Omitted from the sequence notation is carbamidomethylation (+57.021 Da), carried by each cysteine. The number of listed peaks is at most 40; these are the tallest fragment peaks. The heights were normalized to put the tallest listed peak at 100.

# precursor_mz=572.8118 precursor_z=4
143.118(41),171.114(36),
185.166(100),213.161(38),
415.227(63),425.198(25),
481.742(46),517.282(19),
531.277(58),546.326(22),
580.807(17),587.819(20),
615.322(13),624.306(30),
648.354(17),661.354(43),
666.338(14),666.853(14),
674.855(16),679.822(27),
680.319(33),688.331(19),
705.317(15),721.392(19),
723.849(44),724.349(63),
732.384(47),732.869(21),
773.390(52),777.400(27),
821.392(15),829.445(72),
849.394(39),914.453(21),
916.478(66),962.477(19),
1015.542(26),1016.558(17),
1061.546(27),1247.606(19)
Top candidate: LVSTDTAHVHIVVSPADSQLAK (very likely, 90%)
PTMs: none; Formula: C100H166N28O33; Calculated mass: 2287.2172 Da; Mass error: +0.4 ppm; Intensity explained: 46%; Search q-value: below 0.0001; Measured neutral mass: 2287.218 Da; Stretches of unproven order: L1-V2, S3-H10, S18-K22
Fragment assignments: 546.326 y5, 661.354 y6, 732.384 y7, 829.445 y8, 415.227 y8^2, 916.478 y9, 1015.542 y10, 213.161 b2, 1061.546 b10, 531.277 b10^2, 587.819 b11^2, 721.392 b14-H2O^2, 185.166 a2

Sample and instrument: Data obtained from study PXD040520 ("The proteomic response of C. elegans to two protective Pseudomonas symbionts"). Derived from Caenorhabditis elegans. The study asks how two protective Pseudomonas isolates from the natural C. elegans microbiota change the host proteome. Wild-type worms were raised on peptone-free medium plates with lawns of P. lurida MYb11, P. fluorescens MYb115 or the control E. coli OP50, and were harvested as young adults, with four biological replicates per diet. Sample details: material: whole body; genotype: wild type; treatment: Pseudomonas lurida MYb11; time: 12 h post L4 (young adult); medium: peptone-free medium plates. The proteins underwent trypsin digestion. The spectra come from Orbitrap Fusion Lumos, and fragmentation was by HCD.